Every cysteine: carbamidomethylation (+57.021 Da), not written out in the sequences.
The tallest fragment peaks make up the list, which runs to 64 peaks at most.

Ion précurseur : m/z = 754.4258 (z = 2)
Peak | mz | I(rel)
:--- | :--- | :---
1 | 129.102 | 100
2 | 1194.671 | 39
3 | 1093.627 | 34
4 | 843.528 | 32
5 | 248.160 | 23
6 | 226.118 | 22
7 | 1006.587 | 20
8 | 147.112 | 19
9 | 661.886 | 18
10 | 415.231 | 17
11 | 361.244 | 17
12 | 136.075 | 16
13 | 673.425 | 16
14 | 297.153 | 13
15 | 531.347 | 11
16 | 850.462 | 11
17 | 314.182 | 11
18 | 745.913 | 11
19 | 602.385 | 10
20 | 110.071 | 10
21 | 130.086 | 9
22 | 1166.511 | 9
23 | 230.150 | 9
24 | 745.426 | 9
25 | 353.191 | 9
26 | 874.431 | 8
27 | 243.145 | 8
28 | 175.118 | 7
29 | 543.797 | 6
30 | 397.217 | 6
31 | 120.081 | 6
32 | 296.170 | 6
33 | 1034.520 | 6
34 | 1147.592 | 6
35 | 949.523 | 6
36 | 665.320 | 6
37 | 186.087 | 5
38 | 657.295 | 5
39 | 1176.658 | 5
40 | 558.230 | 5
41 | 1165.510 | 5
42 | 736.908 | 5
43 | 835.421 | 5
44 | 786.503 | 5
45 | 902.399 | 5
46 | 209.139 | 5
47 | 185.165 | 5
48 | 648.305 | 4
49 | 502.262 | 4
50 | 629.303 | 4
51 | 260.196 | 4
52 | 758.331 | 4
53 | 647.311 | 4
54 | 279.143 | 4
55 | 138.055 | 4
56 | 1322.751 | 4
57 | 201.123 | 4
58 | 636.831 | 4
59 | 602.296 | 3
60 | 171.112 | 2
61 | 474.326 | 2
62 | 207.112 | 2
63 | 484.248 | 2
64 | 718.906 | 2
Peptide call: ANKTSYGLAAGIITK [confident, 99%]
Modifications: none
Elemental formula: C67H114N18O21
Theoretical neutral mass: 1506.8406 Da
Precursor mass error: -2.3 ppm
Backbone bonds with an ion: 14 of 14
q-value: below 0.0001
Protein: Aldehyde dehydrogenase domain-containing protein (A0A7M7QWC3)
Order taken from the database: none
Ion assignments: 147.112 [y1], 248.160 [y2], 361.244 [y3], 474.326 [y4], 531.347 [y5], 602.385 [y6], 673.425 [y7], 786.503 [y8], 843.528 [y9], 1006.587 [y10], 1093.627 [y11], 1194.671 [y12], 1322.751 [y13], 661.886 [y13^2+], 718.906 [y14^2+], 186.087 [b2], 314.182 [b3], 415.231 [b4], 502.262 [b5], 665.320 [b6], 835.421 [b8], 1034.520 [b11], 1147.592 [b12], 129.102 [y1-H2O], 130.086 [y1-NH3], 230.150 [y2-H2O], 1176.658 [y12-H2O], 296.170 [b3-H2O], 297.153 [b3-NH3], 397.217 [b4-H2O], 484.248 [b5-H2O], 647.311 [b6-H2O], 648.305 [b6-NH3], 745.426 [parent-H2O^2+], 745.913 [parent-NH3^2+], 171.112 [int. GL], 243.145 [int. NK], 136.075 [imm. Y]

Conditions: Species of origin: Nasonia vitripennis. Protein digestion was performed with trypsin. Instrument for these spectra: Q Exactive HF.